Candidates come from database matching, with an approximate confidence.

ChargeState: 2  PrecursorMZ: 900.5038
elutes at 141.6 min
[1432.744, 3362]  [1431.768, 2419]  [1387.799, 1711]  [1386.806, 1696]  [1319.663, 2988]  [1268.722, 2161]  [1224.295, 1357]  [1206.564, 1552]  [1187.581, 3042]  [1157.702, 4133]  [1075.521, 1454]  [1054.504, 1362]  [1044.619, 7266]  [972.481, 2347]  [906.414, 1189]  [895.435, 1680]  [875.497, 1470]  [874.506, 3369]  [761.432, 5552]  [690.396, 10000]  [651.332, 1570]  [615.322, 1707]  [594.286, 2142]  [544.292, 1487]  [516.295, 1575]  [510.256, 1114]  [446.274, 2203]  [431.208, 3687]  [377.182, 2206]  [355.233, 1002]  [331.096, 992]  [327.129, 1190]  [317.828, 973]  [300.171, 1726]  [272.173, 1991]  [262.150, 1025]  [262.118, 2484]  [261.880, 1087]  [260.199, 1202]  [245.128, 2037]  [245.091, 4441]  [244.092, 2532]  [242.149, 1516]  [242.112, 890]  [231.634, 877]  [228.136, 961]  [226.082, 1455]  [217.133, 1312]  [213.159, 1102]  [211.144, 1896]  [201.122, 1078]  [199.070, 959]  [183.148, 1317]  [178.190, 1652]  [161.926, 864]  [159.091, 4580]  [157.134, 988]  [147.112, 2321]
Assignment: GLNETQLGIIAPFWLK
Confidence: 99%
Precursor mass error: -2.8 ppm; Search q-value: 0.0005; Protein match: Enoyl-CoA delta isomerase 1, mitochondrial (ECI1, P42126); Protein positions: 175-190; Taxon: Homo sapiens; Order not shown by the fragments: G1-E4, T5-Q6, G8-I9, P12-F13
Identified fragments:
147.112	y1
159.091	immonium W
260.199	y2
355.233	int(GIIA)
431.208	int(PFW)
446.274	y3
544.292	int(PFWL)
690.396	y5
761.432	y6
874.506	y7
1044.619	y9
1157.702	y10
1268.722	y11-NH3
1386.806	y12
1387.799	y12 iso1

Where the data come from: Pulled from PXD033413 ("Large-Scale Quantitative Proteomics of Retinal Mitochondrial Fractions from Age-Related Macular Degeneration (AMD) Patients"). The sample is from Homo sapiens. Experimental condition: material: retinal pigment epithelium, organelle-enriched fraction; clinical group: early AMD (Minnesota Grading System stage 2). The sample was digested using trypsin. Instrument for these spectra: Orbitrap Fusion Lumos.